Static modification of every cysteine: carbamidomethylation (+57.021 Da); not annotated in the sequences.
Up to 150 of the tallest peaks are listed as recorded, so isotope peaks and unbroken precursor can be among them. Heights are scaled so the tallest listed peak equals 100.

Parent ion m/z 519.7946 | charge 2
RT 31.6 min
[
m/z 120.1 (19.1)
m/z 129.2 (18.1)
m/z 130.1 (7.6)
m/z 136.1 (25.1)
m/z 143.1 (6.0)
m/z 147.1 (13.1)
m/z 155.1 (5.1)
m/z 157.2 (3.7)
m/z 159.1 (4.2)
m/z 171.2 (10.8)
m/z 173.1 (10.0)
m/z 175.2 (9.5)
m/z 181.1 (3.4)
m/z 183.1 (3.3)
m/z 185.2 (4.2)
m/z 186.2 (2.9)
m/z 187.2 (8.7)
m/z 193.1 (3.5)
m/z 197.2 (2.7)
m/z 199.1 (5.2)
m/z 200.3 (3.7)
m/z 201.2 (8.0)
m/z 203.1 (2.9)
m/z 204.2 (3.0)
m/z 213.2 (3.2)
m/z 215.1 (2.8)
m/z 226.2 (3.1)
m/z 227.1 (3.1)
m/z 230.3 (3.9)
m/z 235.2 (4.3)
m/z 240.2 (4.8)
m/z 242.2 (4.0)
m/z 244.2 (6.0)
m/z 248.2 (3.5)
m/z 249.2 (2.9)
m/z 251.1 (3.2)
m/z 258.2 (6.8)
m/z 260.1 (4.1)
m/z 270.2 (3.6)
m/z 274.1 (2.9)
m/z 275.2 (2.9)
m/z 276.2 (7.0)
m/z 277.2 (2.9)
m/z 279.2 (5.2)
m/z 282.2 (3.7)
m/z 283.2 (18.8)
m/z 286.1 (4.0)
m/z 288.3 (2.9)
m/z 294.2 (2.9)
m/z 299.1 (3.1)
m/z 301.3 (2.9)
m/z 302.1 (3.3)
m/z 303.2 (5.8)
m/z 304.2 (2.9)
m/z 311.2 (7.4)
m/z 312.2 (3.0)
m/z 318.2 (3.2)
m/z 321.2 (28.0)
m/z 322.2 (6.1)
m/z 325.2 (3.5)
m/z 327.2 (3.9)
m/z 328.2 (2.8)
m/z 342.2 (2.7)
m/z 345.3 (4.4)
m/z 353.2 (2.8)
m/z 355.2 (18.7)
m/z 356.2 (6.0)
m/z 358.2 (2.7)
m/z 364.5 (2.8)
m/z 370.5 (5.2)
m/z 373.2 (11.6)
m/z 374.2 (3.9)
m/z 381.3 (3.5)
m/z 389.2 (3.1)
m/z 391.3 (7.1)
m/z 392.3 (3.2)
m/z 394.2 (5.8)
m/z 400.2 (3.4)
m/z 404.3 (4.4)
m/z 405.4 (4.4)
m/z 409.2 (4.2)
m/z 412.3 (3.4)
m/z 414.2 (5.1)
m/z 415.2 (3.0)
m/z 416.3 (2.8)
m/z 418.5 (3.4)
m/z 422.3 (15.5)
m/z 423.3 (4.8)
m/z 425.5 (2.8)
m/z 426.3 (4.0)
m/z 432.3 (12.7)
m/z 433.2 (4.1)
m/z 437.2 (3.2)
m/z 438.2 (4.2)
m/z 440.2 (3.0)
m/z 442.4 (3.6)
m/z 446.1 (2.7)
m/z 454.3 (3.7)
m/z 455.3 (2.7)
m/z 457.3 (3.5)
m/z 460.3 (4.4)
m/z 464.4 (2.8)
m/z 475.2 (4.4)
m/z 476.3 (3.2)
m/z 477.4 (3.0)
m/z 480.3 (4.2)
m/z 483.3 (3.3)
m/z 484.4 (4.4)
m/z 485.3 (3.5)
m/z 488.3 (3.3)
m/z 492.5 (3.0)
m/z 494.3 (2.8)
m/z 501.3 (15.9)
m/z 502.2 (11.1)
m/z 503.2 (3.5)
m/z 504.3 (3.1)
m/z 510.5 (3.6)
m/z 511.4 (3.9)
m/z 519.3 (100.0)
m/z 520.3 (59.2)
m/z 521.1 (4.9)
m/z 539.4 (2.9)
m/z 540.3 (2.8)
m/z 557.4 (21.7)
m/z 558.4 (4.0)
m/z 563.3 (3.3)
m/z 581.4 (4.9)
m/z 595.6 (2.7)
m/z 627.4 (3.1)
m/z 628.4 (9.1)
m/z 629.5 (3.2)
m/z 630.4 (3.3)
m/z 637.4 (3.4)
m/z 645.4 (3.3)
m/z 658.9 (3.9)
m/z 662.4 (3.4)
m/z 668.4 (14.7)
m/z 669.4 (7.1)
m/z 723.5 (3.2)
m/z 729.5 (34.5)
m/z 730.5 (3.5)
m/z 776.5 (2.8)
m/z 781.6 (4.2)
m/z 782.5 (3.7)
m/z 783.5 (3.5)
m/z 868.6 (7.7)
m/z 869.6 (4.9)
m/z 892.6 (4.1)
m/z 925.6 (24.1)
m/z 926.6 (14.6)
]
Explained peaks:
147.1: y1
260.1: y2
480.3: y4
581.4: y5
668.4: y6
781.6: y7
868.6: y8
925.6: y9
171.2: b2
258.2: b3
892.6: b9
129.2: y1-H2O
240.2: b3-H2O
353.2: b4-H2O
143.1: a2
230.3: a3
136.1: immonium Y
669.4: y6 isotope
869.6: y8 isotope
926.6: y9 isotope
Candidate sequences:
1. IGSISTGYIK - very strong, 99%
Monoisotopic mass: 1037.5757 Da
Precursor error: -1.0 ppm
Backbone bonds with an ion: 8 of 9
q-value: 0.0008
Taxon: Exaiptasia diaphana
Neutral mass: 1037.575 Da

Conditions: The material is from Exaiptasia diaphana. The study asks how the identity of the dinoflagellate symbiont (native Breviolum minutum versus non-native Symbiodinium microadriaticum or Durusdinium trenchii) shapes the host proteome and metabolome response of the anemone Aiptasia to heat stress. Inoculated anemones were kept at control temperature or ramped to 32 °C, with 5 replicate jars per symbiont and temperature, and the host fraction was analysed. Sample details: material: host tissue fraction (symbionts removed). Digestion was done with trypsin. The instrument was Orbitrap Fusion Lumos, and the fragmentation method was HCD. Fragment masses are of low resolution, good to about 0.5 m/z.